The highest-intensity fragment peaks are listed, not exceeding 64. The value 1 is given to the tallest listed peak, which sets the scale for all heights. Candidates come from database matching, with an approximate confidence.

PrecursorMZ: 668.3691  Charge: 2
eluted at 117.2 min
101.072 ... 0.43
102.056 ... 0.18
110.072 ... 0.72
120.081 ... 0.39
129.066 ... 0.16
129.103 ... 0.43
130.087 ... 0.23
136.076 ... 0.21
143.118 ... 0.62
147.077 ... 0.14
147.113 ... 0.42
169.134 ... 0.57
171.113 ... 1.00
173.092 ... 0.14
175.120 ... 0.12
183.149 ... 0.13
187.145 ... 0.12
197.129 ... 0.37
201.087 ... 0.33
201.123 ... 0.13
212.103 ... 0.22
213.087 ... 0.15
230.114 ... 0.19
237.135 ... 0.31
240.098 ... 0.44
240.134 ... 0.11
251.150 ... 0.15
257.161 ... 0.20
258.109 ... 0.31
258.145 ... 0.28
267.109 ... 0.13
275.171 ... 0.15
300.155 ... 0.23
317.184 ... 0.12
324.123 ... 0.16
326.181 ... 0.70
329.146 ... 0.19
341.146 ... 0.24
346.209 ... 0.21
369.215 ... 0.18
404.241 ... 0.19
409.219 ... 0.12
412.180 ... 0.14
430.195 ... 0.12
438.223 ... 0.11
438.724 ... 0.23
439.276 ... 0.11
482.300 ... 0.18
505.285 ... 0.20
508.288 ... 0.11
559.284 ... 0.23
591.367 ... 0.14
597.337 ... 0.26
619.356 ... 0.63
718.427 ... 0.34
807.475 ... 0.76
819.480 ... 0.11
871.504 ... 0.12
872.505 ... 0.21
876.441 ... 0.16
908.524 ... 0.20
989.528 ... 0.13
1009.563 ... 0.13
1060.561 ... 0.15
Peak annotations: 326.181 is y3, 597.337 is y6, 807.475 is y8, 404.241 is y8 2+, 908.524 is y9, 171.113 is b2, 300.155 is b3, 143.118 is a2, 329.146 is int(AEQ), 369.215 is int(PLSA), 409.219 is int(SALH), 430.195 is int(AEQT), 482.300 is int(PLSAL), 619.356 is int(PLSALH), 101.072 is imm(Q), 102.056 is imm(E), 110.072 is imm(H)
Peptide: VAEQTPLSALHVA
Assignment confidence: 99%
Molecular formula: C59H98N16O19; Precursor mass error: +3.2 ppm; Share of listed intensity explained: 40%; Cleavages seen: 6 of 12; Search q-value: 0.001; Organism: Caenorhabditis elegans; Termini: one end was not made by the enzyme

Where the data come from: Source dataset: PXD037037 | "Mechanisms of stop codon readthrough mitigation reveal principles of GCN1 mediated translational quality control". Species listed for the study: Caenorhabditis elegans and Homo sapiens. Protease: trypsin. Which instrument and fragmentation? Q Exactive HF and HCD.